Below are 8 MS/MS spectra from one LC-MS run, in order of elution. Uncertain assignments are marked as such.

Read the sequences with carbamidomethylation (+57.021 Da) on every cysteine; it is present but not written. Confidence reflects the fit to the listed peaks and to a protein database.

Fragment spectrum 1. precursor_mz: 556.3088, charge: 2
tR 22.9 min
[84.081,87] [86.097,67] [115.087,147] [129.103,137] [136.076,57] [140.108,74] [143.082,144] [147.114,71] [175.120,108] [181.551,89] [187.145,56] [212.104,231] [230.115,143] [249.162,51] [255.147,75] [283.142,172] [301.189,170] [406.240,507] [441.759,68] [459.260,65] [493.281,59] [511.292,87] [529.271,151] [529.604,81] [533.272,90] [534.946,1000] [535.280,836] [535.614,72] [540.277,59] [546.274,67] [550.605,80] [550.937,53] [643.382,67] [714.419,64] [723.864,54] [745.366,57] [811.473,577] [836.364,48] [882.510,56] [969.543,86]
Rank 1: AASAPAK(prop)GTPGK
Certainty: 90%
Bonds covered: 8 of 11
Source protein: Treacle protein (TCOF1, Q13428)
Marked peaks:
147.11	y1
301.19	y3
459.26	y5
643.38	y6
714.42	y7
811.47	y8
406.24	y8^2
882.51	y9
441.76	y9^2
969.54	y10
143.08	b2
230.12	b3
129.10	y1-18
212.10	b3-18
283.14	b4-18
115.09	a2
511.29	int. PAK(prop)GT
84.08	K-17 immonium

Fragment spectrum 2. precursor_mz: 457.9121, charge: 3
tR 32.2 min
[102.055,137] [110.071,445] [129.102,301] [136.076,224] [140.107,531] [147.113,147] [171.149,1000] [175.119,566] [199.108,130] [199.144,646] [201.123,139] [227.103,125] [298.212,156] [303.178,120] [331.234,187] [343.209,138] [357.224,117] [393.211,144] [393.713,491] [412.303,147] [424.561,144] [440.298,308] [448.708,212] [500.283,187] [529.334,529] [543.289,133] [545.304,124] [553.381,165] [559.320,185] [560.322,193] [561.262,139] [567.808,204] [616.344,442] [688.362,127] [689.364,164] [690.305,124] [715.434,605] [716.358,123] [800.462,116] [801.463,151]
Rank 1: RK(prop)VLEEEEQR
Certainty: 80%
Marked peaks:
175.12	y1
303.18	y2
561.26	y4
690.31	y5
440.30	b3
553.38	b4
412.30	a3
102.06	E immonium

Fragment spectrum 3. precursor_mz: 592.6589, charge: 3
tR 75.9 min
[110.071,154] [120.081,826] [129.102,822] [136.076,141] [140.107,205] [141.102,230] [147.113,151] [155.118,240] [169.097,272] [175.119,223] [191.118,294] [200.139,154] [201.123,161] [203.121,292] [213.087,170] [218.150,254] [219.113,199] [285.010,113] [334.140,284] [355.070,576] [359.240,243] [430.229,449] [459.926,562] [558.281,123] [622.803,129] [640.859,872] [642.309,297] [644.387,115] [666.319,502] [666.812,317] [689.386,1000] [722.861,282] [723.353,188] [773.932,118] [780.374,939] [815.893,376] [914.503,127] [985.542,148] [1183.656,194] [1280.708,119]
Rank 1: VMPAPPPKENAWVK(prop)R
Certainty: 40%
Marked peaks:
175.12	y1
359.24	y2
644.39	y4
1183.66	y9
1280.71	y10
640.86	y10^2
689.39	y11^2
558.28	b11-17^2
203.12	a2

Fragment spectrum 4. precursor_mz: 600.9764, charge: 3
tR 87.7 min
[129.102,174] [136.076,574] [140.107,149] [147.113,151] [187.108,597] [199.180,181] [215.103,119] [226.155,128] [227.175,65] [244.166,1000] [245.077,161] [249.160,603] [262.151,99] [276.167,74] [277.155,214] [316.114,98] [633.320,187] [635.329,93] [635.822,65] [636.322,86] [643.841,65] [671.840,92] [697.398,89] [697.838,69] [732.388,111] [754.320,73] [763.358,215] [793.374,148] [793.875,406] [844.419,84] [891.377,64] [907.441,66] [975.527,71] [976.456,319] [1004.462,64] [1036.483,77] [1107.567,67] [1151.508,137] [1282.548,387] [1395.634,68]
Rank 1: NDTK(prop)EDVFVHQTAIK
Certainty: 40%
Marked peaks:
147.11	y1
697.40	y6
643.84	y11^2
129.10	y1-18
635.33	y11-17^2

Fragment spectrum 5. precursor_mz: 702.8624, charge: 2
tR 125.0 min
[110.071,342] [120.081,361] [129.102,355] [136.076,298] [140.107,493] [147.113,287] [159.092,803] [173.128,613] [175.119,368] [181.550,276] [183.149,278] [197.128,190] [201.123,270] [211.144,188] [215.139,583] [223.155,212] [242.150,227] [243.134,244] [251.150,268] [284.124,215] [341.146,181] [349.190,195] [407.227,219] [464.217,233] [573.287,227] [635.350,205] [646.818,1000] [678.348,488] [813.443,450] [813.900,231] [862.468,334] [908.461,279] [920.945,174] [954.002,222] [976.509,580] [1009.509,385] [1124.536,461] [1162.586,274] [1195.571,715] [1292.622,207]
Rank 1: ELWNK(prop)TIDAMK
Certainty: 90%
Bonds covered: 7 of 10
Source protein: Probable ribosome biogenesis protein RLP24 (RSL24D1, Q9UHA3)
Marked peaks:
147.11	y1
349.19	y3
464.22	y4
678.35	y6
862.47	y7
976.51	y8
1162.59	y9
243.13	b2
129.10	y1-18
573.29	y9-17^2
215.14	a2
159.09	W immonium

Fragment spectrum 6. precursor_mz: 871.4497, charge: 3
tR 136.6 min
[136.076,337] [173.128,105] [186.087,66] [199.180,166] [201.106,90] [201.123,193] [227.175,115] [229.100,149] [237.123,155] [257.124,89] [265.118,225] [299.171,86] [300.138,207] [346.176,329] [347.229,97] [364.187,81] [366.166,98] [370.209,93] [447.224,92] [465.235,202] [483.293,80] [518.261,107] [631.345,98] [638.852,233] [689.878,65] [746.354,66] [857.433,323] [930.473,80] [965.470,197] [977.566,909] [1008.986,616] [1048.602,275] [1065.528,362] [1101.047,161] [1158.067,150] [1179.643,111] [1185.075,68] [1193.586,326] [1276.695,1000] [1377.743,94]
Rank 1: IIANALSSEPACLAEIEEDK(prop)ARR
Certainty: 30%
Marked peaks:
857.43	y14^2
965.47	y16^2
1008.99	y17^2
1065.53	y18^2
1101.05	y19^2
1158.07	y20^2
1193.59	y21^2
227.18	b2
483.29	b5
1185.08	y21-17^2
199.18	a2
257.12	int. ANA
299.17	int. IAN
370.21	int. IANA

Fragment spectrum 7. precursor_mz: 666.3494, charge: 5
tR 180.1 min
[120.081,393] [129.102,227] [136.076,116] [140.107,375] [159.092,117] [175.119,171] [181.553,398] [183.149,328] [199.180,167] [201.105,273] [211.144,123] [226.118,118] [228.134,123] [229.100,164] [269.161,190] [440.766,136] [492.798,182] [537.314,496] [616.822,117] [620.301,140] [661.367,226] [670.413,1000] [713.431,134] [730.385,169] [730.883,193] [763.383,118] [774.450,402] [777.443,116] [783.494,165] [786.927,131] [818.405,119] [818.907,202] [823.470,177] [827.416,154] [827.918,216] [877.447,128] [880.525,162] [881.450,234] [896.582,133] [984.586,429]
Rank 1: K(prop)PAAGLSAAPVPTAPAAGAPLMDFGNDFVPPAPR
Certainty: 30%
Other contenders: (prop)-KPAAGLSAAPVPTAPAAGAPLMDFGNDFVPPAPR (5%)
Positional isomers that this scan does not fully resolve.
Marked peaks, taking the likeliest candidate:
175.12	y1
537.31	y5
269.16	y5^2
823.47	b9
881.45	y8-17
827.92	y15-18^2
226.12	int. GAP
120.08	F immonium

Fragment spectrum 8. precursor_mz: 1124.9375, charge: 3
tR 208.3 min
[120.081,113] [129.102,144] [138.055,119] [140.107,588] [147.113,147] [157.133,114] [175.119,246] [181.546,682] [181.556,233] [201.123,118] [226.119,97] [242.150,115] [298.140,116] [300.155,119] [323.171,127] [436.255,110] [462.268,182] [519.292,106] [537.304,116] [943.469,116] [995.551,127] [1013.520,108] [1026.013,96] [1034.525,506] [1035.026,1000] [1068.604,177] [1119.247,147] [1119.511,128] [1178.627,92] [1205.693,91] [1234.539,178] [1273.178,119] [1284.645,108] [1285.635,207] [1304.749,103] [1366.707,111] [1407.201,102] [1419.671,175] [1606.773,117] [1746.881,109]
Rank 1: LVNQQLLADPLVPPQLTIK(prop)DFYMTDSISR at M+1
Certainty: 40%
Marked peaks:
175.12	y1
462.27	y4
1119.51	y9
1234.54	y10
1034.53	y17^2
995.55	b9
1205.69	b11
1304.75	b12
1026.01	y17-17^2
300.16	int. LAD
323.17	int. PPQ
436.26	int. PPQL
537.30	int. PPQLT
120.08	F immonium
1035.03	y17^2 isotope

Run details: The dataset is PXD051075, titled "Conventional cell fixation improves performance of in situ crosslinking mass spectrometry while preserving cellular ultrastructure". Species in the dataset: Escherichia coli and Homo sapiens. Sample details: strain: A549; material: cells; treatment: 4% formaldehyde fixation; dose: 1 mM labeling reagent; time: 30 min labeling; medium: Ham's F-12K with 10% FBS. Proteolysis was carried out with trypsin. Mass spectrometer: Orbitrap Eclipse. Fragmentation method: HCD.